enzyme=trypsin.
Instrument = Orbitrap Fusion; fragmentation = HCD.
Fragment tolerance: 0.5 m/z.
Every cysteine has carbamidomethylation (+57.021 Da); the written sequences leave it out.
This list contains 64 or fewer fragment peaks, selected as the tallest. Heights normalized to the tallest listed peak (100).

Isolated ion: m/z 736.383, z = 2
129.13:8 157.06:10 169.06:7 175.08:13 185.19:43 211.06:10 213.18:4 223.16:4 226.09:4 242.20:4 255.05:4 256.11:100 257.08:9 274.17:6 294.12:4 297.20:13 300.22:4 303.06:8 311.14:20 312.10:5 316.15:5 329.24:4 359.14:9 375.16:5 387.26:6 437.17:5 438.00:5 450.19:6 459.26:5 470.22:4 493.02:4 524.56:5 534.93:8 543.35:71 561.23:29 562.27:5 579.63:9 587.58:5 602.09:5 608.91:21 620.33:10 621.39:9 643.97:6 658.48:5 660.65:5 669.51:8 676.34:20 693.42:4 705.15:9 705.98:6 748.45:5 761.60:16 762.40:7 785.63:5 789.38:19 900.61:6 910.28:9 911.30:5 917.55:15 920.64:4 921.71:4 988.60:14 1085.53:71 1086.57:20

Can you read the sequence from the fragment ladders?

The precursor at m/z 736.383, charge 2+, has a neutral mass of 1470.751 Da.

y series read C-terminus first; origin at water plus a proton (19.018):
y1 175.08: +156.06 = R
y2 274.17: +99.09 = V
y3 375.16: +100.99 = T
y? 561.23: +186.07 = maybe W, or A + D, or E + G, or S + V; order not shown
y? 676.34: +115.11 = D
y? 789.38: +113.04 = L/I
y? 917.55: +128.17 = K/Q
y? 988.60: +71.05 = A
y? 1085.53: +96.93 = P
From the final y ion to the full peptide (MH+): 386.23 = a gap (residues unknown)

The b-ion series, read from the N-terminus, with a start of 1.007 (one proton):
b2 185.19: +184.18 = maybe A + L/I, or P + S; order not shown
b3 256.11: +70.92 = A
b4 387.26: +131.15 = M

From these steps alone: [184.18]AMPA(K/Q)LD[186.07]TVR. Each L may be isoleucine.

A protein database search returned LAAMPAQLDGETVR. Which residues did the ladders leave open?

184.18 = LA (calculated 184.121)
186.07 = GE (calculated 186.064)
The peptide's calculated mass is 1470.750 Da.

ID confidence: secure, 99%
Assignments: a2 or y1-H2O 157.06 | y1 175.08 | b2 185.19 | b3 256.11 | y2 274.17 | a4 359.14 | y3 375.16 | b4 387.26 | y8 2+ 459.26 | y10 2+ 543.35 | y5 561.23 | y5 13C 562.27 | y11 2+ 608.91 | y6 676.34 | y7 789.38 | y8 917.55 | y9 988.60 | y10 1085.53 | y10 13C 1086.57